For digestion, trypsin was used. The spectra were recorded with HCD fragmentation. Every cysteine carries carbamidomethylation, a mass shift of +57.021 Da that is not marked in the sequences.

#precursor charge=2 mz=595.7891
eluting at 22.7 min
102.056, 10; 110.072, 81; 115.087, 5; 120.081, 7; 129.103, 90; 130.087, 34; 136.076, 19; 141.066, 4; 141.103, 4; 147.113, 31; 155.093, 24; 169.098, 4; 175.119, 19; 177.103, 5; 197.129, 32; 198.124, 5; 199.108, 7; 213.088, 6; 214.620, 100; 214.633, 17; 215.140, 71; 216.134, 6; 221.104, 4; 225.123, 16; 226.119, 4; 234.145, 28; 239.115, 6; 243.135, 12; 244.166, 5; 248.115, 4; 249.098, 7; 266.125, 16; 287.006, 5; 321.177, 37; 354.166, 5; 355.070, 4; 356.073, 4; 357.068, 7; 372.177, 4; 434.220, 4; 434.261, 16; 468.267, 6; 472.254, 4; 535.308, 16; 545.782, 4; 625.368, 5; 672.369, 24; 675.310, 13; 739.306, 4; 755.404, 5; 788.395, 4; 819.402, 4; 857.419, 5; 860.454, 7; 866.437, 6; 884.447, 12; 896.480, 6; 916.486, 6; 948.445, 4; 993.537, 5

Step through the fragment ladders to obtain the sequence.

The precursor appears at m/z 595.7891 with charge 2+; its neutral mass is 1189.564 Da.

Here is the y series, read from the C-terminus and starting from water plus a proton (19.018):
y1 147.113: +128.095 = K
y2 234.145: +87.032 = S
y3 321.177: +87.032 = S
y4 434.261: +113.084 = L/I
y5 535.308: +101.047 = T
y6 672.369: +137.061 = H
y7 819.402: +147.033 = M(+15.99)
y8 948.445: +129.043 = E
From the last y ion up to MH+: 242.13 = tentatively E + L/I, or K + N, order unknown

b series | from N-terminus | start H+ (1.007):
b2 243.135: +242.128 = tentatively E + L/I, or K + N, order unknown
b3 372.177: +129.042 = E

Result: {242.128}EM[Oxidation]HTLSSK, incomplete where a mass is shown. Each L may be isoleucine.

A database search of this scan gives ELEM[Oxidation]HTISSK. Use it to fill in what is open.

EL accounts for the 242.128 gap (calc. 242.127).
Calculated mass 1189.565 Da; observed 1189.564 Da.

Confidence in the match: confident, 99%
Identified fragments: y1-H2O at 129.103, imm H at 110.072, a2 at 215.140, y3 at 321.177, y1-NH3 at 130.087, y1 at 147.113, y2 at 234.145, y6 at 672.369, y4 at 434.261, y5 at 535.308, b2-H2O at 225.123, y8-CH4SO at 884.447, b2 at 243.135, a1 at 102.056, y2-H2O at 216.134, int HT at 239.115, y7-CH4SO at 755.404, b3-H2O at 354.166, y8 at 948.445, b6-H2O at 739.306, y7 at 819.402, b3 at 372.177, int HT-H2O at 221.104